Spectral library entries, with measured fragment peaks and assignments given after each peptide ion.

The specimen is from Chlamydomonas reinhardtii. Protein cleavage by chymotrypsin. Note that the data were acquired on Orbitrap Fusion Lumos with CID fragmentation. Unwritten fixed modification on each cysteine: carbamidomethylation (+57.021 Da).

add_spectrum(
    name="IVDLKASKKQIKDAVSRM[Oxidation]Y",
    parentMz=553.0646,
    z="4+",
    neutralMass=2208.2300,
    masses=[666.367, 699.389, 537.065, 537.315, 585.358, 746.866, 569.372, 318.144, 628.023, 572.250, 682.991, 645.367, 746.372, 492.012, 660.698, 547.005, 546.670, 185.165, 645.034, 524.793, 535.289, 544.253, 500.978, 500.027, 472.276, 500.276, 534.282, 713.428, 491.761, 509.968, 504.248, 655.681, 543.778, 682.661, 590.329, 542.994, 452.245, 547.306, 730.396, 525.046, 543.277, 676.936, 529.985, 730.907, 213.160, 857.383, 532.652, 764.457, 715.316, 542.316, 528.298, 876.476, 438.741, 677.861, 678.056, 693.716, 660.365, 742.357, 534.694, 655.348, 497.918, 490.303, 492.317, 328.186],
    heights=[100, 26, 18, 18, 17, 12, 12, 11, 10, 9, 8, 7, 7, 7, 7, 7, 6, 6, 6, 5, 5, 5, 4, 4, 4, 4, 4, 4, 4, 4, 4, 4, 4, 3, 3, 3, 3, 3, 3, 3, 3, 3, 3, 3, 3, 3, 3, 3, 3, 3, 3, 3, 3, 2, 2, 2, 2, 2, 2, 2, 2, 2, 2, 2],
    assignment=["y(17) 3+", "y(18) 3+", "prec-CH4SO 4+", "prec-CH4SO 4+ isotope", "", "", "b(5)", "", "y(16) 3+", "y(4)", "", "", "", "", "", "b(15) 3+ isotope", "b(15) 3+", "a(2)", "", "y(18) 4+", "", "", "", "y(17) 4+", "", "y(17) 4+ isotope", "", "", "", "", "", "", "", "", "y(15) 3+", "", "y(11) 3+", "", "", "y(18) 4+ isotope", "", "b(12) 2+", "", "", "b(2)", "y(7)", "", "", "", "", "", "y(15)-NH3 2+", "", "y(11) 2+", "", "", "", "y(6)", "", "", "", "", "b(9) 2+", "b(3)"]
)
Confidence in the match: confident, 99%